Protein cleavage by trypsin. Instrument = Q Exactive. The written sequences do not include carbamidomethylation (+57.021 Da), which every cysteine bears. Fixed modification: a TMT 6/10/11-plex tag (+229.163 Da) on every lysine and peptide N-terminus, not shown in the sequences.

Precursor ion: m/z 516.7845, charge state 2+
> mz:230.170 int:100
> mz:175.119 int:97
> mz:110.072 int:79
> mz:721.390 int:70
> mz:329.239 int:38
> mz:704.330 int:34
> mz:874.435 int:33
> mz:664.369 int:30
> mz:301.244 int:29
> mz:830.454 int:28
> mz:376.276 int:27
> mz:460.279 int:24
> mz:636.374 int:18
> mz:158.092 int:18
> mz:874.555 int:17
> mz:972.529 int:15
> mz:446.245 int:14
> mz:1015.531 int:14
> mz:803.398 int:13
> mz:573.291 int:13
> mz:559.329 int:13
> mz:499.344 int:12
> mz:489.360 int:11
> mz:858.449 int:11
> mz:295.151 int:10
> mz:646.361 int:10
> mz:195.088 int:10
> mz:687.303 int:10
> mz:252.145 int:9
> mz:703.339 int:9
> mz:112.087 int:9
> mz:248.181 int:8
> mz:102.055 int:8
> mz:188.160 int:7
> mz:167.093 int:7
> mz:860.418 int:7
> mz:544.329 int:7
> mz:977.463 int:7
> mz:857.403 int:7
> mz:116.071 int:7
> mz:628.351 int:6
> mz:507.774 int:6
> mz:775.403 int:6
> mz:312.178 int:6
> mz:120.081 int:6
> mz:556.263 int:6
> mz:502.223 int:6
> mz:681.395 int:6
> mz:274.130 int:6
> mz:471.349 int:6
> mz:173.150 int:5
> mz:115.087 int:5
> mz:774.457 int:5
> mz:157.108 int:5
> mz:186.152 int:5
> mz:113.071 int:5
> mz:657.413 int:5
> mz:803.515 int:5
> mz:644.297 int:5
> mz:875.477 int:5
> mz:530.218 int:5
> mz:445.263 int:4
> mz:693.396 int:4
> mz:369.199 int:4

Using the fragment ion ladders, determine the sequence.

The precursor ion at m/z 516.7845 carries charge 2+, so its neutral mass is 1031.554 Da.

y ladder, starting at 19.018 for water plus a proton, read from the C-terminus:
y1 175.119: +156.101 = R
y2 312.178: +137.059 = H
y3 369.199: +57.021 = G
y5 573.291: +204.092 = perhaps F + G (order unknown)
y6 704.330: +131.039 = M
Last y ion to whole peptide (MH+): 328.23 = V with the terminal +229.16

b ladder, read from the N-terminal end, beginning with a proton (1.007):
b1 329.239: +328.232 = V with the terminal +229.16
b2 460.279: +131.040 = M
b4 664.369: +204.090 = perhaps F + G (order unknown)
b5 721.390: +57.021 = G
b6 858.449: +137.059 = H
MH+ less water exceeds the last b ion by 156.10, corresponding to R

These steps get as far as VM(204.090 Da)GHR, leaving the gaps open.

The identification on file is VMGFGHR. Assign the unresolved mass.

204.090: GF, 204.090 by calculation
The peptide's calculated mass is 1031.554 Da.

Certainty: secure, 98%
Ions assigned:
230.170: cleaved tag
175.119: y1
110.072: Imm-H
721.390: b5
329.239: b1
704.330: y6
664.369: b4
301.244: a1
830.454: a6
460.279: b2
636.374: a4
158.092: y1-NH3
573.291: y5
858.449: b6
295.151: y2-NH3
646.361: b4-H2O
195.088: internal GH
687.303: y6-NH3
112.087: Imm-R-NH3
167.093: internal GH-CO
507.774: precursor-H2O++
312.178: y2
120.081: Imm-F
556.263: y5-NH3
157.108: y1-H2O
693.396: a5
369.199: y3